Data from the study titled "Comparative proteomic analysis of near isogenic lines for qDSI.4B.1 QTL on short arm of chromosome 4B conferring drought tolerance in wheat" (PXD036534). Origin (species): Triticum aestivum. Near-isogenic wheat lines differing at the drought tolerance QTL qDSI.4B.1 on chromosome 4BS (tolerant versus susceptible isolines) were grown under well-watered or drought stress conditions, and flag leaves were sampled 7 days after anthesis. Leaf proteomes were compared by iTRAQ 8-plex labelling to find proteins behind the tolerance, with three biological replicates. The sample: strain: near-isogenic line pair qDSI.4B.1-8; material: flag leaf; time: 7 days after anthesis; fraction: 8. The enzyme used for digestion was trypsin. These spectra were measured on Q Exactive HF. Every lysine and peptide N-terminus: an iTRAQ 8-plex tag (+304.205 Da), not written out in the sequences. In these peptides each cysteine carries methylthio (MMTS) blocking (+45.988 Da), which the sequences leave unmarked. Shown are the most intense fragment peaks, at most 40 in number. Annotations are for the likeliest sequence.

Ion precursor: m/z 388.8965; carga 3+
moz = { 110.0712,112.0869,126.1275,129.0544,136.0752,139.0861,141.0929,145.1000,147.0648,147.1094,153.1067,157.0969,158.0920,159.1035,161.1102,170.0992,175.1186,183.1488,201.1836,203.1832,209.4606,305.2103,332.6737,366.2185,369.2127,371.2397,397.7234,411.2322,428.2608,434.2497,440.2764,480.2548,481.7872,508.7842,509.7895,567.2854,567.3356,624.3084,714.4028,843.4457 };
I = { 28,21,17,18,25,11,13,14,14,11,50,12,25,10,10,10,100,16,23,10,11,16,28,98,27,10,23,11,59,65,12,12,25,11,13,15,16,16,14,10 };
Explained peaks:
imm R-17: 112.0869
y1-17: 158.0920
y1: 175.1186
tag ion: 305.2103
y6^2+: 366.2185
b3^2+: 369.2127
y3: 371.2397
b4^2+: 397.7234
y4-17: 411.2322
y4: 428.2608
b1: 434.2497
y5-17: 567.3356
y6-17: 714.4028
Possible sequences: {"EFRGPVR": "95%"}
PTMs: only the fixed ones; Elemental formula: C45[13C]7H85N16[15N]O13; Share of listed intensity explained: 52%; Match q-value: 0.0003; Protein match: Malate synthase (LOC123189581, A0A3B6B286); Residues: 49-55; Order not fixed by the main ion series: F2-R3, P5-V6